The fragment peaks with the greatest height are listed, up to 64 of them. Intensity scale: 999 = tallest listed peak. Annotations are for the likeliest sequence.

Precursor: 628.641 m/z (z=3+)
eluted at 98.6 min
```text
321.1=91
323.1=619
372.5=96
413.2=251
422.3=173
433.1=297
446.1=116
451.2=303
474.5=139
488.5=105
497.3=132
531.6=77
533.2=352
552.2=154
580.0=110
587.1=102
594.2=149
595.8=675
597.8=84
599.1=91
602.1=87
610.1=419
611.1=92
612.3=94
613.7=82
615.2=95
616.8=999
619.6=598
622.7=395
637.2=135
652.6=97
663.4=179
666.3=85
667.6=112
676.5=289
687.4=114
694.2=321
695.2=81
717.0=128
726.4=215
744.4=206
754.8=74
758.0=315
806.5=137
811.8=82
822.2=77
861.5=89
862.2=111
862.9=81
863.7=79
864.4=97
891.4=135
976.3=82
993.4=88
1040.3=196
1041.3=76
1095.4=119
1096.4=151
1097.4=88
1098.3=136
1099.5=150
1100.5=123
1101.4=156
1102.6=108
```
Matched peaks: 595.8 (b10++), 622.7 (precursor-H2O+++), 533.2 (b3), 694.2 (y7), 433.1 (y4), 676.5 (y14++), 726.4 (b13++ or b6-H2O), 744.4 (b6), 891.4 (b7), 637.2 (y6), 497.3 (y10++), 687.4 (b5), 612.3 (b4-H2O), 599.1 (y12++), 993.4 (y10), 811.8 (b15++), 695.2 (y7 iso1), 822.2 (y8), 531.6 (b9++), 754.8 (b14++)
First choice: [TMTpro]-GGNPGGFGNQGGFGNSR
Conf.: 0.99
Alternative assignments: none found
Formula: C73[13C]7H119N25[15N]2O26 | Intensity explained: 34% | Backbone bonds with an ion: 10 of 16 | Source protein: TAR DNA-binding protein 43 (Tardbp, Q921F2) | Protein positions: 277-293 | Protein's organism: Mus musculus

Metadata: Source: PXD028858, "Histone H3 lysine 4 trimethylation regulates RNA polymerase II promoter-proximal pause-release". Sample origin: Mus musculus. The sample: strain: E14 embryonic stem cells, DPY30-mAID; material: cells; extract: immunoprecipitate; mixed conditions: vehicle (DMSO) 0 h and auxin 8 h; anti-RNA polymerase II and IgG control pull-downs. Digested with trypsin. Instrument: Orbitrap Fusion Lumos (fragmentation by CID). Fragments were measured at unit resolution, so match them within 0.5 m/z.